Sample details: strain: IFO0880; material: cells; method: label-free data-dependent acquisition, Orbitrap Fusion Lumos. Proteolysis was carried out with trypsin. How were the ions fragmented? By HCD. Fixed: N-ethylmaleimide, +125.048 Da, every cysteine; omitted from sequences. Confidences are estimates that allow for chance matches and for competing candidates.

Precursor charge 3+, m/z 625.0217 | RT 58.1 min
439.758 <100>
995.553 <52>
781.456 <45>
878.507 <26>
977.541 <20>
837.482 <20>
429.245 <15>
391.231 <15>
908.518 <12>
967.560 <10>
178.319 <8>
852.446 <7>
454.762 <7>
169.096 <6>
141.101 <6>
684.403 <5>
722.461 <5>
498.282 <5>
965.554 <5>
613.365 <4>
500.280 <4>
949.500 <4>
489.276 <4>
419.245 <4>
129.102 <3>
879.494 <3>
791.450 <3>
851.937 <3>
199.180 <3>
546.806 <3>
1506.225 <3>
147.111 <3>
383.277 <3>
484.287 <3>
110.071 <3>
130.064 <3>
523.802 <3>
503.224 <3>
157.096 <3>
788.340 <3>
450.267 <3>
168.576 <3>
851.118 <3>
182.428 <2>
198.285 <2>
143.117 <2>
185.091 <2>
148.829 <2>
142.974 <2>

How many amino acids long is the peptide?
The peptide has 18 residues.

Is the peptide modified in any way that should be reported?
No, none.

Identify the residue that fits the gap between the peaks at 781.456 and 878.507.
The distance between the peaks is 97.051, which fits the residue mass of proline (P), 97.053.

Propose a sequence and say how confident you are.
IIRLPEDASPPALAPGQK (prob. 0.99)

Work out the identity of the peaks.
y1-H2O 129.102, internal PA-CO 141.101, y1 147.111, internal SP-CO 157.096, internal PA 169.096, internal SP 185.091, a2 199.180, b3 383.277, y8^2+ 391.231, b7^2+ 419.245, y4 429.245, y9^2+ 439.758, internal PPALA 450.267, b8^2+ 454.762, b9-H2O^2+ 489.276, b9^2+ 498.282, y5 500.280, b10^2+ 546.806, y6 613.365, y7 684.403, b6 722.461, y8 781.456, b7 837.482, y9 878.507, b8 908.518, a9 967.560, b9-H2O 977.541, b9 995.553

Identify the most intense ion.
At m/z 439.758 the ion is y9^2+, which denotes the last 9 residues (PPALAPGQK), charge 2+.